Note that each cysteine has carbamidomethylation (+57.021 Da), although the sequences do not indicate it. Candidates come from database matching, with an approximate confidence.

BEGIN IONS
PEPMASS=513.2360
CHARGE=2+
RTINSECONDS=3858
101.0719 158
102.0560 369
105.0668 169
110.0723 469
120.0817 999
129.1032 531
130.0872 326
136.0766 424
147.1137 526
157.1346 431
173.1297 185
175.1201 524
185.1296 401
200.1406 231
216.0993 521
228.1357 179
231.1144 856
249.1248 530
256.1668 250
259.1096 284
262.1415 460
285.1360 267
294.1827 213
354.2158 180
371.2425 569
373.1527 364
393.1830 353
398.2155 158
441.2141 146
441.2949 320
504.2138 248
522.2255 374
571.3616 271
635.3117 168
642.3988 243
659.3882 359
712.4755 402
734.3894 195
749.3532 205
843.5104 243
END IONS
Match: EFNIEMDK, 0.99
Chemical formula: C44H68N10O16S | Monoisotopic mass: 1024.4535 Da | Intensity explained: 41% | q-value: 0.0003 | Protein's organism: Candida albicans | Precursor neutral mass: 1024.457 Da | Residues whose order the peaks leave open: E1-F2
What each peak is: Imm-F = 120.0817, y1-H2O = 129.1032, a2 = 249.1248, y1 = 147.1137, y2 = 262.1415, y4 = 522.2255, a1 = 102.0560, b3-H2O = 373.1527, y3 = 393.1830, y1-NH3 = 130.0872, b2-H2O = 259.1096, y4-H2O = 504.2138, y6 = 749.3532, y5 = 635.3117

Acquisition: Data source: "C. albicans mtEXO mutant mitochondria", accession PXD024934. The sample comes from Candida albicans. The sample: material: isolated mitochondria; extract: FASP trypsin digest. Proteolysis: trypsin. Instrument and fragmentation method: LTQ Orbitrap Elite, HCD.